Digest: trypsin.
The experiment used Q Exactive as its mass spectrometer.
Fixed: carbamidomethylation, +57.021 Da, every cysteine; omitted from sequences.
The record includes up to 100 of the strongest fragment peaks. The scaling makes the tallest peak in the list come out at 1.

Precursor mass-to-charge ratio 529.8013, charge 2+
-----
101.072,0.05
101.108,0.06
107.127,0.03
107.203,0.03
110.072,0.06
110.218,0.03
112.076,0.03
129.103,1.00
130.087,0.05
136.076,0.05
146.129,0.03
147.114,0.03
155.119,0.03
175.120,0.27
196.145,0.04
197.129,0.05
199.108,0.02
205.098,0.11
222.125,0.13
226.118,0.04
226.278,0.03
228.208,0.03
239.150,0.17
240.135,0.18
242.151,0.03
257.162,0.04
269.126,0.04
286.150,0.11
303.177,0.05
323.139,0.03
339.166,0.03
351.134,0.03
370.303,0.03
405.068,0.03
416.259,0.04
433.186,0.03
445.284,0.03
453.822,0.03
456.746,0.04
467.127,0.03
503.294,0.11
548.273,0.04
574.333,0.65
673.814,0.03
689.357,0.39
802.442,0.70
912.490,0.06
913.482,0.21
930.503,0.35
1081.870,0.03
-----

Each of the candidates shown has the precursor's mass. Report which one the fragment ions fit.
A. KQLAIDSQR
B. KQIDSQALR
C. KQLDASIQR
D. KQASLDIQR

The answer is C, KQLDASIQR. Ion matches (b and y): 6 for A, 6 for B, 9 for C and 6 for D.

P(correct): 0.99
Peak identities:
mz,ion
175.12,y1
303.18,y2
416.26,y3
503.29,y4
574.33,y5
689.36,y6
802.44,y7
930.50,y8
257.16,b2
286.15,y2-NH3
912.49,y8-H2O
913.48,y8-NH3
456.75,y8-H2O(2+)
239.15,b2-H2O
240.14,b2-NH3
101.11,a1
242.15,int(QL)
101.07,Q immonium